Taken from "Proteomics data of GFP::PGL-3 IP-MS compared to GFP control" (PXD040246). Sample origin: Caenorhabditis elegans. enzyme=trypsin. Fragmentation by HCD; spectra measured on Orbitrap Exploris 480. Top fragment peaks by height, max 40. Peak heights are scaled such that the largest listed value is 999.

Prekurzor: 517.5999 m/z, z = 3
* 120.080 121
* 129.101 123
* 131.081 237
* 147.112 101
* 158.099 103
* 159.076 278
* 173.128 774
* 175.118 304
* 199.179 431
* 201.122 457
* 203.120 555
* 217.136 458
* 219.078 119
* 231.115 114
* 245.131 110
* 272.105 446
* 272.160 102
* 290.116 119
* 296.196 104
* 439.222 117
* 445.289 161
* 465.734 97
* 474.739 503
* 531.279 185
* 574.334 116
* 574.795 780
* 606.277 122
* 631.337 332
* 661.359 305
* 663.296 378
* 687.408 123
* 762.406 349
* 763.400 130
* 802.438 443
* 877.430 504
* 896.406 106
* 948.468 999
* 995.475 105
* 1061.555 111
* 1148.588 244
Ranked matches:
1. ASMISIADTSEAAKR | 0.99
Formula: C63H111N19O24S | Precursor error: +0.6 ppm | From protein: Serine/threonine-protein kinase akt-1 (akt-1, Q17941) | Position in protein: 171-185 | Organism: Caenorhabditis elegans | Residues whose order the peaks leave open: A1-S2, S10-E11, A12-K14
Peak annotations:
mz,ion
948.468,y9
574.795,y11 2+
173.128,int. IS-CO
877.430,y8
474.739,y9 2+
217.136,int. MI-CO
201.122,int. IS
272.105,b3-H2O
762.406,y7
631.337,y12 2+
661.359,y6
175.118,y1
159.076,b2
1148.588,y11
131.081,a2
531.279,y10 2+
445.289,y4
290.116,b3
219.078,int. SM
439.222,y8 2+
1061.555,y10
245.131,int. MI
272.160,int. SIA
465.734,y9-H2O 2+